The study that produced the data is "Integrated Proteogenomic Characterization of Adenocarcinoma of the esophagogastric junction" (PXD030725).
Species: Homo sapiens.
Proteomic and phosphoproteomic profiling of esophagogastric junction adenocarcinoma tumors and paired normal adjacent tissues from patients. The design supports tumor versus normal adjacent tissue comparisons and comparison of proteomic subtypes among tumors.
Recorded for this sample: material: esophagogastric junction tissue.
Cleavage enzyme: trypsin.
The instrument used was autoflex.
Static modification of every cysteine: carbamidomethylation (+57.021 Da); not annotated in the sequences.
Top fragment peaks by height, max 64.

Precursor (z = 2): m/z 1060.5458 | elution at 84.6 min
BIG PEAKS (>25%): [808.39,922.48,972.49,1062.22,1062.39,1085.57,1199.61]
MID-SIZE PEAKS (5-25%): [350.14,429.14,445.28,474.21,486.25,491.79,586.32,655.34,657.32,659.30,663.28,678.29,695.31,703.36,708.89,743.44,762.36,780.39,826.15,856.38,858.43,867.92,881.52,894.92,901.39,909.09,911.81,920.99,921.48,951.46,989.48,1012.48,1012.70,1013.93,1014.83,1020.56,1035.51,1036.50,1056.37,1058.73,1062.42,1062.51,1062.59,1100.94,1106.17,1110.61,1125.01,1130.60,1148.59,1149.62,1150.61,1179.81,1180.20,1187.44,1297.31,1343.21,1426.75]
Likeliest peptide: IFSDTMLLNIPLVMNNER
Reliability: highly likely
Formula: C93H154N24O28S2
Precursor error: -1.7 ppm
Matched intensity: 33%
Bond coverage: 7 of 17
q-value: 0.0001
Protein match: E3 ubiquitin-protein ligase RNF213 (RNF213, Q63HN8)
Position in protein: 3668-3685
Protein's organism: Homo sapiens
Cleavage: one end was not made by the enzyme
Residues the ladder does not order: I1-M6, P11-L12, M14-R18
Annotated peaks: 350.14 int FSD; 663.28 y(5); 695.31 b(6); 762.36 y(6); 808.39 b(7); 921.48 b(8); 922.48 b(8) isotope; 972.49 y(8); 1035.51 b(9); 1085.57 y(9); 1130.60 b(10)-18; 1148.59 b(10); 1199.61 y(10)